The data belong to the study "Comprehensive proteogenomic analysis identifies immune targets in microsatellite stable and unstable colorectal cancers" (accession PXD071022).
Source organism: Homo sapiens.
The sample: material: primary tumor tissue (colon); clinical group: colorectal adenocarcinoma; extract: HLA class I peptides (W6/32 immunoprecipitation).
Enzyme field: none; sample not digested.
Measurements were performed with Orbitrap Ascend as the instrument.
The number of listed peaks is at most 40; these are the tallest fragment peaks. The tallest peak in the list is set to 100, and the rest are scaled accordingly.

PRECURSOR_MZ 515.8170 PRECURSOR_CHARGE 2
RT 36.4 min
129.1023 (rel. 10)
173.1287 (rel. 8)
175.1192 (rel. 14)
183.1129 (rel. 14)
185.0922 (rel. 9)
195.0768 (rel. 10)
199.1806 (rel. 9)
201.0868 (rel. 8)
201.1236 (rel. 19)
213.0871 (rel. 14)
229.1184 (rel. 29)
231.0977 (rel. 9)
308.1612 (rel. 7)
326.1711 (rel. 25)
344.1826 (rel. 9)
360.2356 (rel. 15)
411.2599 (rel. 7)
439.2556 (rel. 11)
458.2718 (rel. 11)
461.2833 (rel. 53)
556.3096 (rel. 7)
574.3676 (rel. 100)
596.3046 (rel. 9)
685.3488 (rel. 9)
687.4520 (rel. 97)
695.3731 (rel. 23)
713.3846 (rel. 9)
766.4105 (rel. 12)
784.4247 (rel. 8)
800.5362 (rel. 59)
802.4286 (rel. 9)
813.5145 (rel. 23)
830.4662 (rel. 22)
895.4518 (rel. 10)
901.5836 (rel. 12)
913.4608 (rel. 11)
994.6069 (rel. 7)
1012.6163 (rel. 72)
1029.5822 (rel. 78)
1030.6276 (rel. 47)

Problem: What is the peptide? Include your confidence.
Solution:
1. ETIIITGKR (confidence 0.99)

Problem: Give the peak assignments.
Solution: 175.12 y(1), 213.09 b(2)-H2O, 231.10 b(2), 326.17 b(3)-H2O, 344.18 b(3), 360.24 y(3), 439.26 b(4)-H2O, 461.28 y(4), 574.37 y(5), 687.45 y(6), 800.54 y(7), 901.58 y(8), 1030.63 prec